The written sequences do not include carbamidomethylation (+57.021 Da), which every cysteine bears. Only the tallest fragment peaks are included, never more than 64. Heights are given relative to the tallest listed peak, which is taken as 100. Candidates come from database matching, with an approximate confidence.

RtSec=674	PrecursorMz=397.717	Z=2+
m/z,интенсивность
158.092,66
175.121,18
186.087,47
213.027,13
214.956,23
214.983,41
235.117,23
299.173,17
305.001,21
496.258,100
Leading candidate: NAIPHSR
Probability correct: 0.85
Formula: C33H55N13O10 | Monoisotopic mass: 793.4195 Da | Neutral mass: 793.419 Da
Peak labels: 175.121 = y1, 496.258 = y4, 186.087 = b2, 299.173 = b3, 158.092 = a2, 235.117 = internal PH

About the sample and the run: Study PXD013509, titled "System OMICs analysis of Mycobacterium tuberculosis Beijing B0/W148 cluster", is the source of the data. Origin (species): Mycobacterium tuberculosis. Recorded for this sample: material: cells; medium: Middlebrook 7H9 with OADC; extract: whole-cell lysate, in-gel trypsin digest. Digestion was done with trypsin. Spectra were acquired on Q Exactive.